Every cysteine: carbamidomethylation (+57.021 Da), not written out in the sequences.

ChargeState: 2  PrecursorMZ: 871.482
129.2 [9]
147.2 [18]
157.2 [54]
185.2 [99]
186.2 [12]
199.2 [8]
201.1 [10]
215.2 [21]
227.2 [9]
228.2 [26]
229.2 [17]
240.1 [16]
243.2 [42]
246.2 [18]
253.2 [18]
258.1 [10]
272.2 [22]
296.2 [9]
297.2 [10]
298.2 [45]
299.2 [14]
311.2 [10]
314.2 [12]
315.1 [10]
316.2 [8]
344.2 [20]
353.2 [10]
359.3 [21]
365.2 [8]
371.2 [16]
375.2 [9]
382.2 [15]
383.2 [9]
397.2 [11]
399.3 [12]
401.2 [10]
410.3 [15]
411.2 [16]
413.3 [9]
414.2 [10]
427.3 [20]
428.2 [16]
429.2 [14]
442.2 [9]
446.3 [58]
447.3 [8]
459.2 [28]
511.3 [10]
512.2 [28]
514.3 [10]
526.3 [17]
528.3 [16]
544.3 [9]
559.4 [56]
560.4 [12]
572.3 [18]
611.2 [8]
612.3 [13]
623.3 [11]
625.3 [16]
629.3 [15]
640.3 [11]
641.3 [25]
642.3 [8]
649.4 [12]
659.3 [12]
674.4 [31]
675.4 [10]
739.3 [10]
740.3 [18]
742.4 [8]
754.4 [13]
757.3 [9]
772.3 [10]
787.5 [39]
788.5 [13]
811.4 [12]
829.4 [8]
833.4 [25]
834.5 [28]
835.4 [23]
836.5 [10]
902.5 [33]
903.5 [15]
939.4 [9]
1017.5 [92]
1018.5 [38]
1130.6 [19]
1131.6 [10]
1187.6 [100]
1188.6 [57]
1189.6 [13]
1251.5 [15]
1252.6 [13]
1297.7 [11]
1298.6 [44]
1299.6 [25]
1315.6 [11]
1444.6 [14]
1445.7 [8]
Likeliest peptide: ALLEQGIDDLDLSLVK 0.99
PTMs: none
Molecular formula: C77H132N18O27
Monoisotopic mass: 1740.9509 Da
Matched intensity: 52%
Source protein: DUF2996 domain-containing protein (Tery_1808, Q114K9)
Ion assignments: 147.2 (y1+), 246.2 (y2+), 359.3 (y3+), 446.3 (y4+), 559.4 (y5+), 674.4 (y6+), 787.5 (y7+), 902.5 (y8+), 1017.5 (y9+), 1130.6 (y10+), 1187.6 (y11+), 1315.6 (y12+), 1444.6 (y13+), 185.2 (b2+), 298.2 (b3+), 427.3 (b4+), 612.3 (b6+), 228.2 (y2-H2O+), 1297.7 (y12-H2O+), 1298.6 (y12-NH3+), 157.2 (a2+), 399.3 (a4+), 447.3 (y4+ isotope), 560.4 (y5+ isotope), 675.4 (y6+ isotope), 788.5 (y7+ isotope), 903.5 (y8+ isotope), 1018.5 (y9+ isotope), 1131.6 (y10+ isotope), 1188.6 (y11+ isotope), 1299.6 (y12-NH3+ isotope), 1445.7 (y13+ isotope)

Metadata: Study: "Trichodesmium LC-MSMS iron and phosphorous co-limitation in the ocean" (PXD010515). The sample was sourced from Trichodesmium erythraeum IMS101. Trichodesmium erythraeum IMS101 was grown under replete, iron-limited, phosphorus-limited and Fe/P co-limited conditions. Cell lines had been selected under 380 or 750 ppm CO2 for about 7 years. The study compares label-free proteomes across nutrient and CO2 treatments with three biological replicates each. Proteins were digested with trypsin. The mass spectrometer was Orbitrap Fusion. Fragment tolerance: 0.5 m/z.